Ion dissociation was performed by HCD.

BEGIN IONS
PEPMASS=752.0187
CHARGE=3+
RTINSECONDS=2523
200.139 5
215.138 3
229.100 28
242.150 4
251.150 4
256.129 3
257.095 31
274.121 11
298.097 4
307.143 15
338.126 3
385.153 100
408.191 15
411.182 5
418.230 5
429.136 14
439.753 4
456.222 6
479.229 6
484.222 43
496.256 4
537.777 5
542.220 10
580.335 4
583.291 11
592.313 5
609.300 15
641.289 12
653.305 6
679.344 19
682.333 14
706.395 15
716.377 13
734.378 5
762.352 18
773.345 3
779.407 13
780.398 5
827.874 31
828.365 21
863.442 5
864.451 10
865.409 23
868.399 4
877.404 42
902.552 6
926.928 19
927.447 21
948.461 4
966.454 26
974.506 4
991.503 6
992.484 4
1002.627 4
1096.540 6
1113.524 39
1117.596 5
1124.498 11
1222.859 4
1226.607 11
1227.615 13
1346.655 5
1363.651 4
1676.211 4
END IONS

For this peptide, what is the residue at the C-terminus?
Lysine, written K.

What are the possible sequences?
C[+57.0215]LQVVMC[+57.0215]HLFTGESLATC[+57.0215]K
Confidence: 99%

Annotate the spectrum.
| m/z | ion |
|---|---|
| 307.143 | y_2 |
| 408.191 | y_3 |
| 479.229 | y_4 |
| 592.313 | y_5 |
| 679.344 | y_6 |
| 865.409 | y_8 |
| 966.454 | y_9 |
| 1113.524 | y_10 |
| 1226.607 | y_11 |
| 682.333 | y_12 2+ |
| 762.352 | y_13 2+ |
| 827.874 | y_14 2+ |
| 877.404 | y_15 2+ |
| 274.121 | b_2 |
| 868.399 | y_15-H2O 2+ |
| 385.153 | b_3-NH3 |
| 484.222 | b_4-NH3 |
| 583.291 | b_5-NH3 |
| 1124.498 | b_9-NH3 |
| 242.150 | internal-LQ |
| 251.150 | internal-HL |
| 298.097 | internal-C[+57.0215]H |
| 411.182 | internal-C[+57.0215]HL |
| 429.136 | internal-MC[+57.0215]H |
| 542.220 | internal-MC[+57.0215]HL |
| 1227.615 | y_11 iso1 |

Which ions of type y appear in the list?
y2, y3, y4, y5, y6, y8, y9, y10, y11, y12, y13, y14 and y15.

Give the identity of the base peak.
The peak at m/z 385.153 is the ion b_3-NH3, which here means the first 3 residues (CLQ), charge 1+ after loss of ammonia.